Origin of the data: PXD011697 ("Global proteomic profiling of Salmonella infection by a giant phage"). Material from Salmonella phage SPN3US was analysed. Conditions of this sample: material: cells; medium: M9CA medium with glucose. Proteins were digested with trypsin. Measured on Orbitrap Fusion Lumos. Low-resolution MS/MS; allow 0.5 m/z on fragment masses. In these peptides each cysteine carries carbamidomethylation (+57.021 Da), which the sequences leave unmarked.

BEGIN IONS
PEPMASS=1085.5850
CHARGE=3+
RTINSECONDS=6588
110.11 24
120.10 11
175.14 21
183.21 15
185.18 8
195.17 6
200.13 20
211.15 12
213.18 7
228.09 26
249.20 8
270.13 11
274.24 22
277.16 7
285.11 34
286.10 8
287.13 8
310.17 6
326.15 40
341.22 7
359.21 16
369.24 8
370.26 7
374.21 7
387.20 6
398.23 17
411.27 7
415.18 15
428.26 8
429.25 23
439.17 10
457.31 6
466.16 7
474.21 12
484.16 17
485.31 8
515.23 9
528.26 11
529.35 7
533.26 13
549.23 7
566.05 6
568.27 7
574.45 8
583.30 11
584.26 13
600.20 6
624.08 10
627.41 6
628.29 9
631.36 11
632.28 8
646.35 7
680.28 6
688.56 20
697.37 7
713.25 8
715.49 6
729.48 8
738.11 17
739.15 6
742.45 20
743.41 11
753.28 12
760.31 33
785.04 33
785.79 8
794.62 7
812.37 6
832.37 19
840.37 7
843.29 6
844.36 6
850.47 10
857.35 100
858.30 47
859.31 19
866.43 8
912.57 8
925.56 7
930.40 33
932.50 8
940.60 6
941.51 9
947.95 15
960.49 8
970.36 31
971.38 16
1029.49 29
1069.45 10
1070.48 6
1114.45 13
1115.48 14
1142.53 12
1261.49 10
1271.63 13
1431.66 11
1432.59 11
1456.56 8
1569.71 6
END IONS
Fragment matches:
110.11  immonium H
120.10  immonium F
175.14  y1
200.13  b2
228.09  y2-H2O
270.13  b3-NH3
287.13  b3
359.21  y3
429.25  y8^2
515.23  y5
583.30  b11^2 or b6-NH3
600.20  b6
628.29  y6
631.36  y12^2
688.56  b13^2
713.25  b7
738.11  b14^2
742.45  y7
743.41  y7+i
785.04  y15^2
794.62  b15^2
832.37  b8-H2O
840.37  y8-NH3
850.47  b8
857.35  y8
858.30  y8+i
912.57  b17^2
940.60  y18^2
970.36  y9
971.38  y9+i
1271.63  y24^2
1431.66  y14
1432.59  y14+i
1569.71  b15-H2O
Interpretation: AQSAQNLHNNSPIVLVHGLFGSLDNLGVLAR
Conf.: very strong, 98%
Elemental formula: C143H232N44O43 | Calculated monoisotopic mass: 3253.7320 Da | Error: +0.4 ppm | Bond coverage: 18 of 30 | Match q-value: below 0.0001 | Order taken from the database: A1-Q2, A4-N6, N9-I13, G18-L19, F20-S22, G27-V28, L29-A30